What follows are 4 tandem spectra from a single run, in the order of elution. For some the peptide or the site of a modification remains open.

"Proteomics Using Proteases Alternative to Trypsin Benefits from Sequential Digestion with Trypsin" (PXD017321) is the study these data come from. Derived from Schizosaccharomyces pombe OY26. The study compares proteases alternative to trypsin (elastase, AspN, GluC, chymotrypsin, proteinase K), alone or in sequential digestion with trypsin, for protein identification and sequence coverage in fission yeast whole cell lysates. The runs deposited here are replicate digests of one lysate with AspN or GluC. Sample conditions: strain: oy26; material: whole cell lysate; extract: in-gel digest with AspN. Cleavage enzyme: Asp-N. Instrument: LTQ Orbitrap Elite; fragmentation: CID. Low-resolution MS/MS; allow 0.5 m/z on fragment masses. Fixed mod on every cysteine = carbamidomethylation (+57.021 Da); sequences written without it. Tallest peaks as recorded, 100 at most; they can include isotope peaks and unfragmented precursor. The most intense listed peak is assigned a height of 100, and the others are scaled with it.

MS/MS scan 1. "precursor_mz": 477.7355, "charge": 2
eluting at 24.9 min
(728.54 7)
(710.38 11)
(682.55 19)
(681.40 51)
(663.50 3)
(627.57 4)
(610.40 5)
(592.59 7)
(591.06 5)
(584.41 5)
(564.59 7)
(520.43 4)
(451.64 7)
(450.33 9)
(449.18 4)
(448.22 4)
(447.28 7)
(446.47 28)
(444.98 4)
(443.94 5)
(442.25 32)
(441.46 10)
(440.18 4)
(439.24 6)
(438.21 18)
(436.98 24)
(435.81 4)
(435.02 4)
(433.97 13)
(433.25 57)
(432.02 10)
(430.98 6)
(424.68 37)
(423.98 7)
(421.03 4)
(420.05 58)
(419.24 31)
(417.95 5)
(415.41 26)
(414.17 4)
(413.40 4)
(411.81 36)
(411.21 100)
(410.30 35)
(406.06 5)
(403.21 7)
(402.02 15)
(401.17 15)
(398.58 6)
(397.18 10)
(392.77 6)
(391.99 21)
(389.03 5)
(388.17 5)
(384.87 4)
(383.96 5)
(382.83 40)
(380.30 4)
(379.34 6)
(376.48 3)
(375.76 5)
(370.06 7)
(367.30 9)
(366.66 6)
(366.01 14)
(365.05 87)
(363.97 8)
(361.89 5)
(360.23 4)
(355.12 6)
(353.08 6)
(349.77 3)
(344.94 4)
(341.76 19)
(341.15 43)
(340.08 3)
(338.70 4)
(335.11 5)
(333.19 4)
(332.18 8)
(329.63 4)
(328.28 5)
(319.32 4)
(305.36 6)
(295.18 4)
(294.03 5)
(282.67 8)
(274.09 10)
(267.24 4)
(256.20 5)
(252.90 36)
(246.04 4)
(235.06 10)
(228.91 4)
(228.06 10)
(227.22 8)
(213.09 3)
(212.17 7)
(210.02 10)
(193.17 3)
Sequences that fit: {"DGTPKQTHA": "secure, 99%"}
Modified residues: none
Theoretical neutral mass: 953.4567 Da
Share of listed intensity explained: 18%
Annotation:
mz,ion
227.22,y2
274.09,b3
328.28,y3
341.15,y6(2+)
391.99,y7(2+)
433.25,b8(2+)
584.41,y5
681.40,y6
682.55,y6+i
710.38,b7-H2O

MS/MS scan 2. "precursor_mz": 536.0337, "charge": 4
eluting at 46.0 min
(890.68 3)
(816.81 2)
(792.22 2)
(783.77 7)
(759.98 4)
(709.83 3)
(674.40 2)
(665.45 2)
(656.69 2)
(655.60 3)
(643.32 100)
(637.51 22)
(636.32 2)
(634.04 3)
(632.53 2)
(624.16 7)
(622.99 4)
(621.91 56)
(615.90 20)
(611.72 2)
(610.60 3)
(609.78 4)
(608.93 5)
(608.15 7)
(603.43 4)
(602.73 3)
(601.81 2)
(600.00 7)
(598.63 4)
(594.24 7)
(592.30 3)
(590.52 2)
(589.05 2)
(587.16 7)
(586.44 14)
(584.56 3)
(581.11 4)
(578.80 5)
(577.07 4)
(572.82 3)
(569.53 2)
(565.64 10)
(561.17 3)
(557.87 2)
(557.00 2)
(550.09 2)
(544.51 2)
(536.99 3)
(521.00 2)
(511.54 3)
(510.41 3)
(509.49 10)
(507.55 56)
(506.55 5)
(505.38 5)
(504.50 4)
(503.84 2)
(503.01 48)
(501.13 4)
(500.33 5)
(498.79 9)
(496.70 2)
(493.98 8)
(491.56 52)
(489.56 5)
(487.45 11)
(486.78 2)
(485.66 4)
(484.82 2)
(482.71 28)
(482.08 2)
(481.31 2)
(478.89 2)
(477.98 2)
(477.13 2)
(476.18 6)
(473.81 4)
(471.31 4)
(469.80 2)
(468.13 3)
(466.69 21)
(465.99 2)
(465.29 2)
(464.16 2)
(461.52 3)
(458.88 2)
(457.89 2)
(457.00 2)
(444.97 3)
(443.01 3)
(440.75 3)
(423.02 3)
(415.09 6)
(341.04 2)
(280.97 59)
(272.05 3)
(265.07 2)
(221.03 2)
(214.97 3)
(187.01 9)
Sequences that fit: {"DGGTKKVLVSPDSSFFVTLGS": "outside chance, 35%"}
Annotation:
mz,ion
476.18,y5
477.13,y5+i
643.32,b13(2+)

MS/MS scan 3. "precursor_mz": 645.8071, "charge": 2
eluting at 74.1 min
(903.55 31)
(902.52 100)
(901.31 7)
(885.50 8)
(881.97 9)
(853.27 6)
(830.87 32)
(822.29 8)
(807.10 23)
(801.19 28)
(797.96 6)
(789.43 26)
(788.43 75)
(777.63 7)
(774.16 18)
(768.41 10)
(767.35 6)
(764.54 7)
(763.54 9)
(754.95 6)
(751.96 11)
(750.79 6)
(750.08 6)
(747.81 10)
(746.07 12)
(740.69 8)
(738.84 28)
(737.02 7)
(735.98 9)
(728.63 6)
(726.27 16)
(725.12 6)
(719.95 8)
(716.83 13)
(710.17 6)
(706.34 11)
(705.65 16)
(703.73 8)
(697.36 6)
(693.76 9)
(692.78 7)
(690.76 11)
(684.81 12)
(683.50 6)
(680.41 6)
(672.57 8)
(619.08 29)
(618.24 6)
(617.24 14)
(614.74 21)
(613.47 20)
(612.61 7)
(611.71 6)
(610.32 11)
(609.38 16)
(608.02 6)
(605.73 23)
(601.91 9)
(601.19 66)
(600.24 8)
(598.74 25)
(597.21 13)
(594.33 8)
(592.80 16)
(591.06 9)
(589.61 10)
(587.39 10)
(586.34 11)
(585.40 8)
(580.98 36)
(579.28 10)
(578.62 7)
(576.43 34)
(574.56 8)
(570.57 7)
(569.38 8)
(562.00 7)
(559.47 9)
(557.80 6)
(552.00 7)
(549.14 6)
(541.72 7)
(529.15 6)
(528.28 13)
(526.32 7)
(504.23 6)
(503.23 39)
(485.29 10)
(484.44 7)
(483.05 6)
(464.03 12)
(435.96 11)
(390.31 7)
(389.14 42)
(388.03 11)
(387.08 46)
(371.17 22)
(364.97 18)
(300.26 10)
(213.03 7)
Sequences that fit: {"DARNALFNPDSA": "probable, 90%"}
Modified residues: none
Theoretical neutral mass: 1289.6000 Da
Share of listed intensity explained: 26%
Annotation:
mz,ion
371.17,y4-H2O
389.14,y4
390.31,y4+i
503.23,y5
504.23,y5+i
528.28,b5
529.15,b5+i
763.54,y7
788.43,b7
789.43,b7+i
885.50,b8-NH3
902.52,b8
903.55,b8+i

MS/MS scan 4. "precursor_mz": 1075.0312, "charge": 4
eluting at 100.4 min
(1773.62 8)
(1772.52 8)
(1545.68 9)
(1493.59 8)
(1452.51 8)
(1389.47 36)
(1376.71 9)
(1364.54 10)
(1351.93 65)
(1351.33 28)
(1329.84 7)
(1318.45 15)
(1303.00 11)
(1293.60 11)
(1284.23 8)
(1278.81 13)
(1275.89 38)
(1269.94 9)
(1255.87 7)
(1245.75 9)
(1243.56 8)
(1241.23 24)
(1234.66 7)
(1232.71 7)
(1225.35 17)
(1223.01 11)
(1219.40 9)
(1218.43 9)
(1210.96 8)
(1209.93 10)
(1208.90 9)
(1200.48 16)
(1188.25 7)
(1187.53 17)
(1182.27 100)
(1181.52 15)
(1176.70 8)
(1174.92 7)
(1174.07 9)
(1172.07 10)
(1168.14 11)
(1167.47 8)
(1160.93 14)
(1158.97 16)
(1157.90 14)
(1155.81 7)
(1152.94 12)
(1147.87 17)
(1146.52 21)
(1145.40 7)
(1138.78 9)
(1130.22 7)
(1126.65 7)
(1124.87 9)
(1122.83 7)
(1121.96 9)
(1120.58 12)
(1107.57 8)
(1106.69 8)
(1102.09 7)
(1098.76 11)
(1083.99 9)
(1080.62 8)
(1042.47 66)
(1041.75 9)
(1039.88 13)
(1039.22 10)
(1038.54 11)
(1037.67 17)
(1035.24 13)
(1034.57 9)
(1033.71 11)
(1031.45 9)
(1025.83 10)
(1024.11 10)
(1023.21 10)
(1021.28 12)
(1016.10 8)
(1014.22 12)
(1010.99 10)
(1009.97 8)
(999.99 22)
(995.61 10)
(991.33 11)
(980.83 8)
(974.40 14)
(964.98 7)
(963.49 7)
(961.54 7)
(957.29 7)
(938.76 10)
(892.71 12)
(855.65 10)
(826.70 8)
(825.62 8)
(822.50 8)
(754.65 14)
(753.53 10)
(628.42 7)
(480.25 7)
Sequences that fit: not identified